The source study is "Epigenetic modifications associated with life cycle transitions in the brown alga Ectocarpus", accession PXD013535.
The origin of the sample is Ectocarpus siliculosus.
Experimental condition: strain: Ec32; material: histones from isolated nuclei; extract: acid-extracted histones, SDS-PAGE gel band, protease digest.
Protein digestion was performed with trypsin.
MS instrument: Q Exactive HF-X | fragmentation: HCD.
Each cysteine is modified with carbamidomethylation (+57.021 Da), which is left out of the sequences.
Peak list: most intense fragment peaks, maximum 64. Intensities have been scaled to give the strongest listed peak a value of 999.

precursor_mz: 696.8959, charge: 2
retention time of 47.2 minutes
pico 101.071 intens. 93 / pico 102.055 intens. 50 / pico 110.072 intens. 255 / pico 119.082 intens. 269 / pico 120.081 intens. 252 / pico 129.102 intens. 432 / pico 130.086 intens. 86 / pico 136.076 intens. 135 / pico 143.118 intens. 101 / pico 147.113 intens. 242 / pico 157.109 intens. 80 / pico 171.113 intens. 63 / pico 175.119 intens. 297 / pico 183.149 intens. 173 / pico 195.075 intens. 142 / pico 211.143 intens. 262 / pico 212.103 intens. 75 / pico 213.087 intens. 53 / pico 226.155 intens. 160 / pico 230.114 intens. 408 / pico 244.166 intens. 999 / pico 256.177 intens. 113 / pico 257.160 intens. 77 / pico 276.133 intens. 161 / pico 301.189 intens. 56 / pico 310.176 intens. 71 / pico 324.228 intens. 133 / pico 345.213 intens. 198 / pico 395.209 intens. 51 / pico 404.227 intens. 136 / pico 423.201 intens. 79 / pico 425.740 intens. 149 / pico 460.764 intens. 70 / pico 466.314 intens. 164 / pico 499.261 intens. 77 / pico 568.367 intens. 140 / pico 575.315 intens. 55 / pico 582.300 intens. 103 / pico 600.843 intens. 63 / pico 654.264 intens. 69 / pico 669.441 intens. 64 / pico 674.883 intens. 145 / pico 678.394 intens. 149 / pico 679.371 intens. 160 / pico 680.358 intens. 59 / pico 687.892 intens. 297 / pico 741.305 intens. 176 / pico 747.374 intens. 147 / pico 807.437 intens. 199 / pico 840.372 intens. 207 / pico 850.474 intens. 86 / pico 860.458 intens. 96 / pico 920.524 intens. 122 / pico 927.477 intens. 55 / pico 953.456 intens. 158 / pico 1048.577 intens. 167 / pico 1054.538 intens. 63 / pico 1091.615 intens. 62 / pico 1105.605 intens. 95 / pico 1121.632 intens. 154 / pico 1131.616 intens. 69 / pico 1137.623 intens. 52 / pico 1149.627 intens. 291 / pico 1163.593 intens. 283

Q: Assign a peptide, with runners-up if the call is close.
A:
* RVPLPDELQTPK: almost certain

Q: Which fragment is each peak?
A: 101.071: Imm-Q | 102.055: Imm-E | 129.102: y1-H2O | 130.086: y1-NH3 | 147.113: y1 | 226.155: y2-H2O | 244.166: y2 | 256.177: b2 | 345.213: y3 | 460.764: b8++ | 466.314: b4 | 575.315: b10++ | 678.394: b6 | 687.892: parent-H2O++ | 807.437: b7 | 920.524: b8 | 927.477: y8 | 1048.577: b9 | 1121.632: a10 | 1131.616: b10-H2O | 1137.623: y10 | 1149.627: b10
Probable second peptide in the scan: HGRIAMLAIAGHLTQQNTR/3 at m/z 696.71, with 175.119: y1 | 747.374: y6 | 850.474: b8 | 860.458: y7 | 1054.538: y9 | 1091.615: b11